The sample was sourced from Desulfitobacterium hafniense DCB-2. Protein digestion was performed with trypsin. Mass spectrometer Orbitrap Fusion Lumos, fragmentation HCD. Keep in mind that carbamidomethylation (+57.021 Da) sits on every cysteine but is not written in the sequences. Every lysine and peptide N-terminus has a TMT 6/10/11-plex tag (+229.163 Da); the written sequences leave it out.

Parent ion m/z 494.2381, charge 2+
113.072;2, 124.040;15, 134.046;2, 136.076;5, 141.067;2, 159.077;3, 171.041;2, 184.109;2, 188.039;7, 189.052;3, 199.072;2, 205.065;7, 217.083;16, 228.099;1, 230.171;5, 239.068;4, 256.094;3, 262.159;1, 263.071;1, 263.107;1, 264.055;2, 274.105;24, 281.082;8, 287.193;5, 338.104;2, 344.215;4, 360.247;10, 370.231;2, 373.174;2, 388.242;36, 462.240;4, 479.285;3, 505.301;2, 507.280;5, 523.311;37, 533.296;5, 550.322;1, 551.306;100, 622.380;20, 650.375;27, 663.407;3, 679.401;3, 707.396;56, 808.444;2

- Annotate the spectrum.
  134.046 y1; 281.082 y2; 338.104 y3; 287.193 b1; 388.242 b2; 551.306 b3; 650.375 b4; 707.396 b5; 217.083 y2-CH4SO; 263.071 y2-H2O; 274.105 y3-CH4SO; 373.174 y4-CH4SO; 370.231 b2-H2O; 533.296 b3-H2O; 360.247 a2; 523.311 a3; 622.380 a4; 679.401 a5; 462.240 precursor-CH4SO++; 205.065 internal GM[+15.9949]; 136.076 imm. Y; 230.171 whole tag

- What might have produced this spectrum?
    GTYVGM[+15.9949]D, probability 0.99